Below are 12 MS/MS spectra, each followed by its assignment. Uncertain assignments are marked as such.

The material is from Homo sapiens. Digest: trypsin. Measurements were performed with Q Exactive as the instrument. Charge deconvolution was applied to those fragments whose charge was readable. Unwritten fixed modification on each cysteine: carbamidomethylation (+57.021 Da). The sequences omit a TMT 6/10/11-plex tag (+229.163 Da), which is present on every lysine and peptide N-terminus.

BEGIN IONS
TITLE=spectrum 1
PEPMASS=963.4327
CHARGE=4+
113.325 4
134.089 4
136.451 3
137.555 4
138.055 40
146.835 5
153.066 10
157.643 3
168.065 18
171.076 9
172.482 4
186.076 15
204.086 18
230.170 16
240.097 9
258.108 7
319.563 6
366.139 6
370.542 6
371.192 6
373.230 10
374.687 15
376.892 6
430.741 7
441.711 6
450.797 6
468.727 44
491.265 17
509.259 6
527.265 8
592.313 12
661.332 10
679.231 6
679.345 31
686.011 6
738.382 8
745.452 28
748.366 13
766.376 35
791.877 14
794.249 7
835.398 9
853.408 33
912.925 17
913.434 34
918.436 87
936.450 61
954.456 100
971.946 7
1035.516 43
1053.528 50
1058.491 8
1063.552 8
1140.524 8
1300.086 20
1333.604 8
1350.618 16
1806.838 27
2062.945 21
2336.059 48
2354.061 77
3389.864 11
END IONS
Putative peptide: SSSTSSSTVTSSAGSEQQNQSSSGSESTDKGSS[Phospho]R
Confidence in the match: low
Not ruled out: SSSTSSSTVTSSAGSEQQNQSSSGSESTDKGS[Phospho]SR (low)
The fragments leave the site open.
Neutral mass: 3849.702 Da
Peaks accounted for (top candidate): 230.17: cleaved tag, 240.10: internal EQ-H2O, 258.11: internal EQ, 373.23: y5-H3PO4++, 430.74: y6-H3PO4++, 491.27: b3, 592.31: b4, 661.33: b5-H2O, 679.35: b5, 738.38: a6, 745.45: y5-H3PO4, 748.37: b6-H2O, 766.38: b6, 791.88: y14-H3PO4++, 835.40: b7-H2O, 853.41: b7, 912.93: y16-H3PO4++, 913.43: y16-H3PO4++ isotope, 936.45: b8-H2O, 954.46: b8, 1035.52: b9-H2O, 1053.53: b9, 1300.09: y24-H3PO4++, 1350.62: y25-H3PO4++, 2354.06: y21-H3PO4

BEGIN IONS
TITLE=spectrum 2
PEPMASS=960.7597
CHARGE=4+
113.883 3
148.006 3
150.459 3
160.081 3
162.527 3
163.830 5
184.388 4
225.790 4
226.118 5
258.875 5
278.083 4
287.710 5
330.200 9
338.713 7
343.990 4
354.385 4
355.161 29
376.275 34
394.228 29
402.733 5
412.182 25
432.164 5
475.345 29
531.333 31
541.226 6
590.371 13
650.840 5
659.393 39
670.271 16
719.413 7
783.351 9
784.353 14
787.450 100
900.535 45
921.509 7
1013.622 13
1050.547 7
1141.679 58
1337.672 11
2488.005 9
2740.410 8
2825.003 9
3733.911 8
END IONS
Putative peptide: STLQQLLQLPQGEEEIPEQIANTETTEDVK
Confidence in the match: high
Neutral mass: 3839.010 Da
Peaks accounted for: 226.12: internal PQ, 355.16: internal PEQ, 376.28: y1, 412.18: internal PQGE, 475.35: y2, 531.33: b3, 541.23: internal PQGEE, 590.37: y3, 659.39: b4, 670.27: internal PQGEEE, 719.41: y4, 787.45: b5, 900.54: b6, 921.51: y6, 1013.62: b7, 1050.55: y7, 1141.68: b8

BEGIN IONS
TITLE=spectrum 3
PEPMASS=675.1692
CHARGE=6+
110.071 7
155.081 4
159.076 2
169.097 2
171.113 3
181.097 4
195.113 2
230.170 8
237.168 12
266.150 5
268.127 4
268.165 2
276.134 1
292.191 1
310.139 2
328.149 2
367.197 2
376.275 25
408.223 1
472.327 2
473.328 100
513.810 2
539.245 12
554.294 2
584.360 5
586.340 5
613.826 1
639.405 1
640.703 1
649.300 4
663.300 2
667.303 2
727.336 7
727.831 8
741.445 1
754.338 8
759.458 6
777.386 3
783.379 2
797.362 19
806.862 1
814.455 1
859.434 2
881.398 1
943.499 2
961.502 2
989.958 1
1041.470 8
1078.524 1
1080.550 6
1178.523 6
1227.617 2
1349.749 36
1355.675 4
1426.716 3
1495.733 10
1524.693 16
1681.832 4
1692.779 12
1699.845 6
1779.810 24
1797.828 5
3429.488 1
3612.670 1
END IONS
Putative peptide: TSS[Phospho]VVEEHFQASVSPTEAAPPATGDQSPGLGTQPK
Confidence in the match: low
Not ruled out: TS[Phospho]SVVEEHFQASVSPTEAAPPATGDQSPGLGTQPK (low); T[Phospho]SSVVEEHFQASVSPTEAAPPATGDQSPGLGTQPK (very low)
The fragments leave the site open.
Neutral mass: 4044.972 Da
Peaks accounted for (top candidate): 110.07: Imm-H, 155.08: internal PG, 159.08: internal AS, 169.10: internal AP, 171.11: internal GL, 195.11: internal PP, 230.17: cleaved tag, 237.17: y2++, 266.15: internal APP, 268.17: internal PGL, 276.13: internal FQ, 310.14: internal PTE-H2O, 328.15: internal PTE, 367.20: internal PPAT, 376.28: y1, 473.33: y2, 513.81: y8++, 539.25: internal PPATGD, 554.29: internal PGLGTQ, 584.36: y3-NH3, 586.34: b4-H3PO4, 663.30: b9++, 727.34: b10++, 727.83: b10++ isotope, 741.45: y5-H2O, 754.34: b11-NH3++, 759.46: y5, 783.38: b5, 797.36: b12-H2O++, 814.46: b6-H3PO4, 943.50: b7-H3PO4, 961.50: y18++, 989.96: b16-NH3++, 1041.47: b7, 1080.55: b8-H3PO4, 1178.52: b8, 1227.62: b9-H3PO4, 1355.68: b10-H3PO4, 1426.72: b11-H3PO4, 1524.69: b11, 1681.83: y31++, 1692.78: b13-H2O, 1699.85: b14-H3PO4, 1779.81: b14-H2O, 1797.83: b14

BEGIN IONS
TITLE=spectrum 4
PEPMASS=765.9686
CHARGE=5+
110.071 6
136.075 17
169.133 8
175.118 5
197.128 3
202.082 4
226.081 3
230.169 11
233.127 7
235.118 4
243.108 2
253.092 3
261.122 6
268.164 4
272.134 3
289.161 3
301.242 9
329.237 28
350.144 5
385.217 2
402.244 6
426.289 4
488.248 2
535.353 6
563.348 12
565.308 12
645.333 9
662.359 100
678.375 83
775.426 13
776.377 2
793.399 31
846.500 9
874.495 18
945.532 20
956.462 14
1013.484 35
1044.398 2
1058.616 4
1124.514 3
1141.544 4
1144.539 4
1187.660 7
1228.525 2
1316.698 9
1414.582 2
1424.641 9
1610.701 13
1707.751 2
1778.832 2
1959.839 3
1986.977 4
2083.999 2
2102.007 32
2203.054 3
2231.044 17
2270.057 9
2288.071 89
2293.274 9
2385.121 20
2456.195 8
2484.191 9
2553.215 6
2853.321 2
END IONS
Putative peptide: VPHDPVALEEHFRDDDEGPVSNQGYMPYLNR
Confidence in the match: very high
Neutral mass: 3824.807 Da
Peaks accounted for: 110.07: Imm-H, 136.08: Imm-Y, 169.13: internal PV-CO, 175.12: y1, 197.13: internal PV, 202.08: internal SN, 230.17: cleaved tag, 233.13: internal PY-CO, 235.12: internal PH, 243.11: internal NQ, 253.09: internal HD, 261.12: internal PY, 268.16: internal PVA, 272.13: y2-NH3, 289.16: y2, 301.24: a1, 329.24: b1, 350.14: internal PHD, 385.22: y3-NH3, 402.24: y3, 426.29: b2, 488.25: internal PYLN, 535.35: a3, 563.35: b3, 565.31: y4, 645.33: y5-NH3, 662.36: y5, 678.38: b4, 775.43: b5, 776.38: y6-NH3, 793.40: y6, 846.50: a6, 874.50: b6, 945.53: b7, 956.46: y7, 1013.48: y8, 1058.62: b8, 1124.51: y9-NH3, 1141.54: y9, 1144.54: b18++, 1187.66: b9, 1316.70: b10, 1986.98: b15, 2084.00: b16-H2O, 2102.01: b16, 2203.05: a17, 2231.04: b17, 2270.06: b18-H2O, 2288.07: b18, 2385.12: b19, 2456.20: a20, 2484.19: b20, 2553.22: b21-H2O, 2853.32: b24-NH3

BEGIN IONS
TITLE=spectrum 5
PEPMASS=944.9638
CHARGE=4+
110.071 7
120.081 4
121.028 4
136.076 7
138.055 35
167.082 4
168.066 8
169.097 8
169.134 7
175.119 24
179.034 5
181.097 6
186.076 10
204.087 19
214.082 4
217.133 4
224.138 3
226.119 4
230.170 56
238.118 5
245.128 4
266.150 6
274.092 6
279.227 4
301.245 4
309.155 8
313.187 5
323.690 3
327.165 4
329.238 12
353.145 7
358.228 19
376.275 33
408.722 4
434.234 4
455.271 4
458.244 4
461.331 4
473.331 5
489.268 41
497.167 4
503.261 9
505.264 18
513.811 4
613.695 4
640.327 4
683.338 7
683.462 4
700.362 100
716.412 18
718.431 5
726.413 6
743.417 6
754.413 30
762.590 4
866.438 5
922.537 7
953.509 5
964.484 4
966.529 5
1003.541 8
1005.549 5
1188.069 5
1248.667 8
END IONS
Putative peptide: GAM[Oxidation]PPAPVPAGTPAPPGPATMMPDGTLGLT[Phospho]PPTTER
Confidence in the match: low
Not ruled out: GAMPPAPVPAGT[Phospho]PAPPGPATMM[Oxidation]PDGTLGLTPPTTER (very low); GAMPPAPVPAGT[Phospho]PAPPGPATM[Oxidation]MPDGTLGLTPPTTER (very low)
The fragments leave the site open.
Neutral mass: 3775.826 Da
Peaks accounted for (top candidate): 175.12: y1, 226.12: internal PAG, 230.17: cleaved tag, 266.15: internal PPA, 327.17: internal PAGT, 358.23: b2, 505.26: b3, 683.34: y6-NH3, 700.36: y6, 953.51: y9-H3PO4, 966.53: b8

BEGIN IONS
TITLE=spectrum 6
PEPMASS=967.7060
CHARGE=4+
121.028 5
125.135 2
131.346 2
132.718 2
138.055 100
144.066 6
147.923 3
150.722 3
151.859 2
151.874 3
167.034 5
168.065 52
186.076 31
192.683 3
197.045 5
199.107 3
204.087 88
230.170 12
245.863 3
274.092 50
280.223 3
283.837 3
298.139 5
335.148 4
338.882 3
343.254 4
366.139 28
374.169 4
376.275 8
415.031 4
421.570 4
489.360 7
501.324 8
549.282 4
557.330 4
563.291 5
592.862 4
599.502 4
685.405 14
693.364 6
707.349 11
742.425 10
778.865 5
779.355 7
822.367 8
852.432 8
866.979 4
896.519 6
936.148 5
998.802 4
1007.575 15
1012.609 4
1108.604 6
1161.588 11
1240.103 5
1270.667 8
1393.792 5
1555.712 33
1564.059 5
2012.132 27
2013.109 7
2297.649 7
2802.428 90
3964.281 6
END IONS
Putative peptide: LASPSGSTSSGLEVVAPEGTSAPGGGPGT[Phospho]LDDSATICR
Confidence in the match: high
Neutral mass: 3866.795 Da
Peaks accounted for: 230.17: cleaved tag, 335.15: y2, 343.25: b1, 501.32: b3, 549.28: y4, 685.41: b5, 707.35: y6, 742.43: b6, 822.37: y7, 1161.59: b11, 1555.71: y16-H3PO4

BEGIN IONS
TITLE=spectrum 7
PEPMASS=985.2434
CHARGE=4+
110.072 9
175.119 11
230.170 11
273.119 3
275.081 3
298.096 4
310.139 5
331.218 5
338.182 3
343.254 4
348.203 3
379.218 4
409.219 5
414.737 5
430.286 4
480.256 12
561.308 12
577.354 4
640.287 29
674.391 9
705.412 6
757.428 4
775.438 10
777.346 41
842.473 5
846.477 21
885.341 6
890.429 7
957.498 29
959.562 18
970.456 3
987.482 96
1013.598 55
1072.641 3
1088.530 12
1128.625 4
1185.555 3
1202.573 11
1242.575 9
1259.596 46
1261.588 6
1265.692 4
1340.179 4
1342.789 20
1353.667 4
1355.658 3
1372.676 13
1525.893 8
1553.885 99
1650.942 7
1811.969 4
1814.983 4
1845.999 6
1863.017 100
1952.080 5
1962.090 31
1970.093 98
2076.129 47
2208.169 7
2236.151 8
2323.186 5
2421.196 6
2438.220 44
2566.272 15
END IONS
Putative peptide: TTELTALLNRPNPPDVNCSDQLGNTPLHCAAYR
Confidence in the match: very high
Neutral mass: 3936.944 Da
Peaks accounted for: 110.07: Imm-H, 175.12: y1, 230.17: cleaved tag, 273.12: internal GNT, 275.08: internal NC, 298.10: internal HC, 310.14: internal PPD, 331.22: b1, 338.18: y2, 348.20: internal PLH, 409.22: y3, 480.26: y4, 561.31: b3, 640.29: y5, 674.39: b4, 757.43: b5-H2O, 775.44: b5, 777.35: y6, 846.48: b6, 890.43: y7, 959.56: b7, 970.46: y8-NH3, 987.48: y8, 1072.64: b8, 1088.53: y9, 1185.56: y10-NH3, 1202.57: y10, 1242.58: y11-NH3, 1259.60: y11, 1340.18: b22++, 1342.79: b10, 1355.66: y12-NH3, 1372.68: y12, 1525.89: a12, 1553.89: b12, 1650.94: b13, 1846.00: b15-NH3, 1863.02: b15, 1962.09: b16, 2076.13: b17, 2208.17: a18, 2236.15: b18, 2323.19: b19, 2421.20: b20-NH3, 2438.22: b20, 2566.27: b21

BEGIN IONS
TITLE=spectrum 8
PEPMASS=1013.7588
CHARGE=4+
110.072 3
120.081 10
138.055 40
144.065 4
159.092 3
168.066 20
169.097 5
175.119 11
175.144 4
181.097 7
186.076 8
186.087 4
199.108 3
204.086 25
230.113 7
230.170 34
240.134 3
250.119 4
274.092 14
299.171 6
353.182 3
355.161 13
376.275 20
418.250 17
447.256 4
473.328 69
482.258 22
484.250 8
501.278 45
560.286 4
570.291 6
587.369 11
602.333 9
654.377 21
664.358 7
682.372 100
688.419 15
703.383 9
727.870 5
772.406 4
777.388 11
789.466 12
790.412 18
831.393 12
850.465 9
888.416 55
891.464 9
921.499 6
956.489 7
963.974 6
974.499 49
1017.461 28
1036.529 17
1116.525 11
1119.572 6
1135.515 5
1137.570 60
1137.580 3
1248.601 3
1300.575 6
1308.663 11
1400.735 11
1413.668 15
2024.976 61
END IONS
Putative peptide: STPSTSTT[Phospho]PTATQPTSLGQLAVQSPGQSNQTTNPK
Confidence in the match: moderate
Not ruled out: STPSTSTTPTATQPTSLGQLAVQS[Phospho]PGQSNQTTNPK (very low)
The fragments leave the site open.
Neutral mass: 4051.006 Da
Peaks accounted for (top candidate): 230.17: cleaved tag, 299.17: internal LGQ, 376.28: y1, 418.25: b2, 473.33: y2, 587.37: y3, 602.33: b4, 688.42: y4, 703.38: b5, 772.41: b6-H2O, 789.47: y5, 790.41: b6, 891.46: b7, 974.50: b8-H3PO4, 1400.74: y11

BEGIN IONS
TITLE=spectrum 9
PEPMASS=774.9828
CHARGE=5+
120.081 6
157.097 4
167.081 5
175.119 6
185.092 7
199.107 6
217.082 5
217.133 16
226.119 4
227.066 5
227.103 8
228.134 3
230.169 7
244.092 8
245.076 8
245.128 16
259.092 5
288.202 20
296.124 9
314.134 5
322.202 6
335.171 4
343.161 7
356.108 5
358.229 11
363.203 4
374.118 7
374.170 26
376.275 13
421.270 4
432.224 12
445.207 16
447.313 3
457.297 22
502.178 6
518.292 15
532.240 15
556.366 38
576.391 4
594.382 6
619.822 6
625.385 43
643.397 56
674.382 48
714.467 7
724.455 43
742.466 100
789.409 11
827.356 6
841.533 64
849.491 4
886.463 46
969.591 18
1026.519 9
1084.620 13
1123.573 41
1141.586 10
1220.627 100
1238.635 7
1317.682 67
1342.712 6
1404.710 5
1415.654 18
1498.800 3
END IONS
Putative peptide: QVVSVVQDEEVGLPFEASPESPPPAS[Phospho]PDGVTEIR
Confidence in the match: very high
Neutral mass: 3869.878 Da
Peaks accounted for: 120.08: Imm-F, 157.10: internal VG, 167.08: internal SP-H2O, 175.12: y1, 185.09: internal SP, 199.11: internal PE-CO, 217.08: internal ES, 217.13: internal PF-CO, 227.07: internal DE-H2O, 227.10: internal PE, 228.13: internal VQ, 230.17: cleaved tag, 244.09: internal QD, 245.08: internal DE, 245.13: internal PF, 259.09: internal EE, 288.20: y2, 296.12: internal SPE-H2O, 314.13: internal SPE, 343.16: internal VQD, 356.11: internal DEE-H2O, 358.23: b1, 363.20: internal PPPA, 374.12: internal DEE, 374.17: internal PFE, 445.21: internal PFEA, 457.30: b2, 502.18: internal QDEE, 518.29: y4, 532.24: internal PFEAS, 556.37: b3, 625.39: b4-H2O, 643.40: b4, 674.38: y6, 714.47: a5, 724.46: b5-H2O, 742.47: b5, 789.41: y7, 841.53: b6, 886.46: y8, 969.59: b7, 1026.52: y10-H3PO4, 1084.62: b8, 1123.57: y11-H3PO4, 1220.63: y12-H3PO4, 1317.68: y13-H3PO4, 1342.71: b10, 1404.71: y14-H3PO4, 1415.65: y13, 1498.80: b12

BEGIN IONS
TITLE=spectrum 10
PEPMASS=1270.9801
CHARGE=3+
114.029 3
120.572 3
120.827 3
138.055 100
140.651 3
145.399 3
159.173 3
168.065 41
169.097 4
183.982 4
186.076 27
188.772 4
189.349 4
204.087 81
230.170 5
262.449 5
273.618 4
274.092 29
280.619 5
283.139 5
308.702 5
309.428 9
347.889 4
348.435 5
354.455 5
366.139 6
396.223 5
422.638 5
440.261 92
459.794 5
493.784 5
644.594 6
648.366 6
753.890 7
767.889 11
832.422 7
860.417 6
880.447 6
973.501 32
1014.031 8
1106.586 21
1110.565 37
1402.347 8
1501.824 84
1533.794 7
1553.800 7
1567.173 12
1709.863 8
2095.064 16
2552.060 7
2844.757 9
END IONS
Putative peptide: VSGEEELHTGPPAPQGPLSVPQGLPTQSLAS[Phospho]PPAR
Confidence in the match: low
Not ruled out: VSGEEELHTGPPAPQGPLSVPQGLPTQS[Phospho]LASPPAR (very low); VSGEEELHTGPPAPQGPLSVPQGLPT[Phospho]QSLASPPAR (very low)
The fragments leave the site open.
Neutral mass: 3809.918 Da
Peaks accounted for (top candidate): 230.17: cleaved tag, 283.14: internal PQG, 396.22: internal QGPL, 440.26: y4, 832.42: a6, 860.42: b6, 973.50: b7, 1106.59: b20++, 1110.57: b8, 1501.82: y15-H3PO4, 1533.79: b13, 2095.06: b19-H2O

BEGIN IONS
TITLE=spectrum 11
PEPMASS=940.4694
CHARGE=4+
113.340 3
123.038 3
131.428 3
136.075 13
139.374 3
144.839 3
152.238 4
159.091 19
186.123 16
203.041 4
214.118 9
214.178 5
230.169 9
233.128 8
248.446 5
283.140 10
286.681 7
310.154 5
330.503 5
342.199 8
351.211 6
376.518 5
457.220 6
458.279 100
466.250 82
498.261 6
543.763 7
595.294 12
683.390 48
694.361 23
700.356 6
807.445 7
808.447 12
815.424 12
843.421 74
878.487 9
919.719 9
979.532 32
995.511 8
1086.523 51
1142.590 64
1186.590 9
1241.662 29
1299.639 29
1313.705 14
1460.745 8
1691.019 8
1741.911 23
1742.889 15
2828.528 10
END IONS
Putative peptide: LDPQCWGVNVQPYSGSPANFAVYTALVEPHGR
Confidence in the match: high
Neutral mass: 3757.848 Da
Peaks accounted for: 136.08: Imm-Y, 159.09: Imm-W, 186.12: internal VN-CO, 214.12: internal VN, 230.17: cleaved tag, 283.14: internal PAN, 342.20: internal LVE, 457.22: internal WGVN, 458.28: b2, 466.25: y4, 595.29: y5, 683.39: b4, 694.36: y6, 807.45: y7, 815.42: a5, 843.42: b5, 878.49: y8, 979.53: y9, 1086.52: b7, 1142.59: y10, 1241.66: y11, 1299.64: b9, 1741.91: y16

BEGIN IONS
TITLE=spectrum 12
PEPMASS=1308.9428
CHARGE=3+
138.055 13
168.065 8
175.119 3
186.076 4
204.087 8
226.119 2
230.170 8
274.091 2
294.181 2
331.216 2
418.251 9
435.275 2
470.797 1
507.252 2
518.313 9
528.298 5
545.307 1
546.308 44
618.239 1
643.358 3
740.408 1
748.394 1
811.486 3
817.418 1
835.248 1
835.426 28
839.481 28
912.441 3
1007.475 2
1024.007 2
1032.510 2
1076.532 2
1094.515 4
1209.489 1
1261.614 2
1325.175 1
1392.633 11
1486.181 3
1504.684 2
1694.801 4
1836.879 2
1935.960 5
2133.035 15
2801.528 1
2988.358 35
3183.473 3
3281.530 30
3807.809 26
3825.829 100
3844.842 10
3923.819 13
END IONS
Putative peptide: TSQPPVPQGEAEEDS[Phospho]QGKEGPSGSGDSQLSASSR
Confidence in the match: high
Neutral mass: 3923.807 Da
Peaks accounted for: 175.12: y1, 226.12: internal QP, 230.17: cleaved tag, 294.18: internal PPV, 331.22: b1, 418.25: b2, 507.25: y5, 518.31: a3, 528.30: b3-H2O, 546.31: b3, 643.36: b4, 740.41: b5, 748.39: y7, 811.49: a6, 817.42: y8-H2O, 835.43: y8, 839.48: b6, 1007.48: y10, 1032.51: y19++, 1094.52: y11, 1392.63: y15, 1694.80: b14, 1935.96: y18, 2133.04: y20-H3PO4, 2988.36: y28-H3PO4, 3281.53: y31-H3PO4